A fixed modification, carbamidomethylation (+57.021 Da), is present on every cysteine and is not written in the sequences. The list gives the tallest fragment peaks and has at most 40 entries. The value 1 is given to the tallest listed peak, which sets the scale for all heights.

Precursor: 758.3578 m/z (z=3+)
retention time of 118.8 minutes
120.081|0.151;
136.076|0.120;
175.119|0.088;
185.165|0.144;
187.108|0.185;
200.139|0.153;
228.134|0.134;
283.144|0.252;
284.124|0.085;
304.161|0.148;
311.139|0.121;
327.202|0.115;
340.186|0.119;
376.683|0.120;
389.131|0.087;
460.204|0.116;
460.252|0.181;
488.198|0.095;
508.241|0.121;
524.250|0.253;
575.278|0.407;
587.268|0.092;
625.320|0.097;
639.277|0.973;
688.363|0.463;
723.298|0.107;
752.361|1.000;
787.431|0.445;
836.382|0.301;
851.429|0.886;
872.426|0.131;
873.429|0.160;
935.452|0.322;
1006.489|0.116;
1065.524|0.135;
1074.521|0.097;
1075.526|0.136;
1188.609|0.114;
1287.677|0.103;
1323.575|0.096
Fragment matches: {"y1": 175.119, "y4": 524.250, "y5": 639.277, "y6": 752.361, "y6++": 376.683, "y7": 851.429, "y9": 1065.524, "b2": 311.139, "b6": 723.298, "b7": 836.382, "b8": 935.452, "b9": 1006.489, "b12": 1323.575, "y4-CH4SO": 460.252, "y5-CH4SO": 575.278, "y6-CH4SO": 688.363, "y7-CH4SO": 787.431, "a2": 283.144, "internal-EGP": 284.124, "internal-PEL": 340.186, "internal-ADSN(deam)": 389.131, "internal-PELVAD": 625.320, "imm F": 120.081, "imm Y": 136.076}
Top candidate: FYEGPELVADSN(deam)VVLDTTM(ox)R, 0.98
Elemental formula: C99H153N23O36S
Calculated mass: 2272.0569 Da
Cleavages seen: 12 of 19
Taxon: Homo sapiens
Residues the ladder does not order: F1-Y2, E3-E6, D10-S11, T17-M19

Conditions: The specimen is from Homo sapiens. Sample details: material: intervertebral disc; extract: 4M guanidine hydrochloride extract, tryptic peptides; fraction: high pH reversed-phase fraction 2. Enzyme: trypsin. Run on Orbitrap Fusion Lumos, fragmented with HCD.